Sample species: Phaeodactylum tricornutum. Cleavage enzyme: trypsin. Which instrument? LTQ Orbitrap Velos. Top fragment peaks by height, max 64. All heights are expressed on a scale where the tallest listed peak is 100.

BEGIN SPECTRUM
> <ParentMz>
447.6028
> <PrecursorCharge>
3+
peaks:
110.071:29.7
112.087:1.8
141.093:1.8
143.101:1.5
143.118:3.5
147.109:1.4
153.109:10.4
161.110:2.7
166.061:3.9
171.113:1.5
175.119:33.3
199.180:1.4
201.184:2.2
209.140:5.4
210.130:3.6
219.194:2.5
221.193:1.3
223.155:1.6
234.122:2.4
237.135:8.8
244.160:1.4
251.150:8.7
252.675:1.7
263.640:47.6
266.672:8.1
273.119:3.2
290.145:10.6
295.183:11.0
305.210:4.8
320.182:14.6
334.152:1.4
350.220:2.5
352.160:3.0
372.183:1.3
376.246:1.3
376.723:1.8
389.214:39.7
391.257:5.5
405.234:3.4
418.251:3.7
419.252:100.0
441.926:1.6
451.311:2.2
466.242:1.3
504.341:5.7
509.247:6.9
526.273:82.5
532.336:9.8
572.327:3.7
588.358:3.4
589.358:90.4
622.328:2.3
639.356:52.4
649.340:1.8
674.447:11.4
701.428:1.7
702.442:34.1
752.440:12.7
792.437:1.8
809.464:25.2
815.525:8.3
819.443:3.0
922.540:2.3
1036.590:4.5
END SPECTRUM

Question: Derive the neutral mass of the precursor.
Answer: 1339.787 Da, where the mass equals 3 times (m/z − 1.00728).

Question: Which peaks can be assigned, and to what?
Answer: y1 175.12 | y2 290.15 | y3 389.21 | y4 526.27 | y4²⁺ 263.64 | y5 639.36 | y5²⁺ 320.18 | y6 752.44 | y6²⁺ 376.72 | y7 809.46 | y7²⁺ 405.23 | y8 922.54 | b1 419.25 | b2 532.34 | b3 589.36 | b4 702.44 | b5 815.53 | y2-NH3 273.12 | y3-NH3 372.18 | y4-NH3 509.25 | y5-NH3 622.33 | y7-NH3 792.44 | b3-NH3 572.33 | a1 391.26 | a2 504.34 | a4 674.45 | prec-NH3³⁺ 441.93 | internal-IG-CO 143.12 | internal-IG 171.11 | internal-HV-CO 209.14 | internal-IH-CO 223.16 | internal-HV 237.14 | internal-IH 251.15 | internal-IHV 350.22 | internal-HVD 352.16 | imm(H) 110.07 | imm(R-NH3) 112.09 | tag ion 305.21

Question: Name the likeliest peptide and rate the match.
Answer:
  [+304.2054]-NIGIIHVDR: 0.99